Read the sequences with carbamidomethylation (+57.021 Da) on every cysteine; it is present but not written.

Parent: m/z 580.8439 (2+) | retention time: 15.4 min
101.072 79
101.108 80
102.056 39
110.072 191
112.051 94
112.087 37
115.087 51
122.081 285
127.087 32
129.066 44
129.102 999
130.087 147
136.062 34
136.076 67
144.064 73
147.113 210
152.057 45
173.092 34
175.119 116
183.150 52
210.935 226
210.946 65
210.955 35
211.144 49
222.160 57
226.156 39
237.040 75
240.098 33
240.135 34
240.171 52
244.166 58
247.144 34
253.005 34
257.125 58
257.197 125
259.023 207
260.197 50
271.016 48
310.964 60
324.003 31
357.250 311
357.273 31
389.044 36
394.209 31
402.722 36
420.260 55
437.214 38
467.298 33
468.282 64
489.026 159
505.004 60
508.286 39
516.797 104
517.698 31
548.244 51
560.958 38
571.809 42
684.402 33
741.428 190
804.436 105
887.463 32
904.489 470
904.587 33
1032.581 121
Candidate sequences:
- KKYGAQQPLK 99%
Modifications: none
Chemical formula: C53H89N15O14
Theoretical neutral mass: 1159.6713 Da
Precursor mass error: +1.6 ppm
Explained intensity: 56%
Measured neutral mass: 1159.673 Da
Fragment assignments:
129.102  y1-H2O
904.489  y8
357.250  y3
147.113  y1
741.428  y7
130.087  y1-NH3
257.197  b2
1032.581  y9
804.436  b7
516.797  y9^2
101.108  a1
101.072  imm Q
136.076  imm Y
468.282  y4-NH3
257.125  internal GAQ
420.260  b3
240.171  b2-NH3
260.197  y2
508.286  y9-NH3^2
402.722  b7^2
684.402  y6
467.298  y4-H2O
887.463  y8-NH3
394.209  b7-NH3^2

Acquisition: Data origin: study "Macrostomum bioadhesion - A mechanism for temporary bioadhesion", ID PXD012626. Sample source (organism): Macrostomum lignano. The sample: strain: DV1. Digestion of the proteins employed trypsin. The measurements used Q Exactive as the mass spectrometer and HCD for fragmentation.